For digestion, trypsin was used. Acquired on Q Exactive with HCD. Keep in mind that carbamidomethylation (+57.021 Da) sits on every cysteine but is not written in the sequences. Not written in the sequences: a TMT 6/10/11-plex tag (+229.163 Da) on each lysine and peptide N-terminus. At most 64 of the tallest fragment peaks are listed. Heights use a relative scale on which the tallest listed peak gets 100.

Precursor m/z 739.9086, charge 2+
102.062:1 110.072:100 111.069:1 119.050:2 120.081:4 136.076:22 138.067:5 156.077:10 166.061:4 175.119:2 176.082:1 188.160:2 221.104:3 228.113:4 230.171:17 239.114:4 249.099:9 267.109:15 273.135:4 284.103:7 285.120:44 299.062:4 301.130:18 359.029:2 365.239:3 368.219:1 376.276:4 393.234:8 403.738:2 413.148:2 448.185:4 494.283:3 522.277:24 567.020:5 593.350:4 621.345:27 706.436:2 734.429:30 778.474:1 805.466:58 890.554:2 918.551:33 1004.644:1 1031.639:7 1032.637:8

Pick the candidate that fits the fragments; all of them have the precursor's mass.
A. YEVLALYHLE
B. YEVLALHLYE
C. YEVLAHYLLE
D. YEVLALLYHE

Answer: D
Matched b and y ions by option: 6 for A, 6 for B, 5 for C and 9 for D.

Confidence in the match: 99%
Annotated peaks: imm. H 110.07 | imm. Y 136.08 | tag ion 230.17 | y2-H2O+ 267.11 | int(YH-CO) 273.14 | y2+ 285.12 | int(YH) 301.13 | a1+ 365.24 | b1+ 393.23 | y3+ 448.19 | a2+ 494.28 | b2+ 522.28 | a3+ 593.35 | b3+ 621.35 | a4+ 706.44 | b4+ 734.43 | b5+ 805.47 | a6+ 890.55 | b6+ 918.55 | b7+ 1031.64 | b7+ isotope 1032.64